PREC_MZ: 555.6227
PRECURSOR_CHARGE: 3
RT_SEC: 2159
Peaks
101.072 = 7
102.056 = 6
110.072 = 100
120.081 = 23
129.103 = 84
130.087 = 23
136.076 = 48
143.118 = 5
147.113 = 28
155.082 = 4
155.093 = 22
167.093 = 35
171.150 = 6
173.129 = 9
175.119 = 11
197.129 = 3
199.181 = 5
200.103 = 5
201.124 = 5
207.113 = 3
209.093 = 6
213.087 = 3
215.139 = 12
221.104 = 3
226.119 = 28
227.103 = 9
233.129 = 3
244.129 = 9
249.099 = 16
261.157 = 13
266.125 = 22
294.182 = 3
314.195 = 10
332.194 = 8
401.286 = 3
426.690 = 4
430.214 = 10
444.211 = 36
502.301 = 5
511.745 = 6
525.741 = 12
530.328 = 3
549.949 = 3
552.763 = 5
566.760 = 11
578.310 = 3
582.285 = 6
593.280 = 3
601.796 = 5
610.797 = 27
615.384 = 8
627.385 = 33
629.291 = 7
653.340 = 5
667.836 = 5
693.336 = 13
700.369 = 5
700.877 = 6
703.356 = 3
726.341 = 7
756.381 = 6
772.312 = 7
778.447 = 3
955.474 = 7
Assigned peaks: 147.113 [y1] | 261.157 [y2] | 332.194 [y3] | 502.301 [y5] | 615.384 [y6] | 778.447 [y7] | 700.369 [y12^2] | 266.125 [b2] | 578.310 [b5] | 693.336 [b6] | 444.211 [b7^2] | 525.741 [b8^2] | 582.285 [b9^2] | 610.797 [b10^2] | 129.103 [y1-H2O] | 130.087 [y1-NH3] | 244.129 [y2-NH3] | 249.099 [b2-NH3] | 601.796 [b10-H2O^2] | 549.949 [precursor-NH3^3] | 200.103 [internal QA] | 101.072 [immonium Q] | 110.072 [immonium H] | 136.076 [immonium Y] | 700.877 [y12^2 isotope]
Assignment: HQAQIDH[+57.0215]YLGLANK, 0.90
Mass error: +1.9 ppm; Share of listed intensity explained: 60%; Cleavages seen: 10 of 13; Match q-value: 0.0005; Protein's organism: Homo sapiens

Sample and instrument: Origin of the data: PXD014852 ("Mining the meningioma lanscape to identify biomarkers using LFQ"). The origin of the sample is Homo sapiens. The sample: material: brain tumor tissue; clinical group: meningioma. Digestion enzyme: trypsin. The spectra come from Q Exactive, and fragmentation was by HCD.